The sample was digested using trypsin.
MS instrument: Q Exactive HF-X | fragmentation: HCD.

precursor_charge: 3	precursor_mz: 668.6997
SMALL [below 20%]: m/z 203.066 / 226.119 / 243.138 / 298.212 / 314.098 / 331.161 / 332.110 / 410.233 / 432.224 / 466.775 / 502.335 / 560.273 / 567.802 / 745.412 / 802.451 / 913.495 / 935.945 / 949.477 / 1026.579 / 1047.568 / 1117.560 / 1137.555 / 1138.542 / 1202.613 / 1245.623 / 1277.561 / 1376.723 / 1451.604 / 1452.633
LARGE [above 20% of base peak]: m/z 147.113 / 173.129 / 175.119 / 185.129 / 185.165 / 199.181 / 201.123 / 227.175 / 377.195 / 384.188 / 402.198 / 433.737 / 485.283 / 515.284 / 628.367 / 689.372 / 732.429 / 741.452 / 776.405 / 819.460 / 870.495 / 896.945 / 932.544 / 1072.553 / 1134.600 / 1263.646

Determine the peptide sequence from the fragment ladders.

Since the precursor at m/z 668.6997 has charge 3+, its neutral mass is 2003.077 Da.

From the C-terminus, the y series, with water plus one proton (19.018) as its origin:
y1 147.113: +128.095 = K
y(n) 502.335: +355.222 = an unassigned stretch
y(n) 732.429: +230.094 = maybe E + T, or M + V; order not shown
y(n) 819.460: +87.031 = S
y(n) 932.544: +113.084 = L/I
y(n) 1047.568: +115.024 = D
y(n) 1134.600: +87.032 = S
y(n) 1263.646: +129.046 = E
y(n) 1376.723: +113.077 = L/I
Whole peptide (MH+) minus the last y ion: 627.36 = an unassigned stretch

b-ion series, N-terminus onward, starting at 1.007 (a proton):
b2 203.066: +202.059 = maybe A + M, or C + V, or D + S; order not shown
b3 331.161: +128.095 = K
b4 402.198: +71.037 = A
b5 515.284: +113.086 = L/I
b6 628.367: +113.083 = L/I
b7 741.452: +113.085 = L/I
b8 870.495: +129.043 = E
b10 1072.553: +202.058 = maybe A + M, or C + V, or D + S; order not shown

The steps fix [202.059 Da]KALLLESDLS[230.094 Da][355.222 Da]K, where a mass stands for residues that they leave open. I and L are not distinguished.

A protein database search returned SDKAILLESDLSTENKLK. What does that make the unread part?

202.059 Da is SD, whose residues add up to 202.059.
230.094 Da is TE, whose residues add up to 230.090.
355.222 Da is NKL, whose residues add up to 355.222.
The whole peptide comes to 2003.079 Da, against 2003.077 measured.

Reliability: very high
Peak annotations:
y1 147.113
int. LS-CO 173.129
int. AI 185.129
int. IL-CO 199.181
int. LS 201.123
b2 203.066
int. IL 227.175
int. AIL 298.212
int. ESD-H2O 314.098
b3 331.161
int. ESD 332.110
b4-H2O 384.188
b4 402.198
y7 2+ 410.233
y8 2+ 466.775
y4 502.335
b5 515.284
y10 2+ 567.802
b6 628.367
y6 732.429
b7 741.452
y13 2+ 745.412
y7 819.460
b8 870.495
y8 932.544
y9 1047.568
b10 1072.553
y10 1134.600
y11-H2O 1245.623
y11 1263.646
y12 1376.723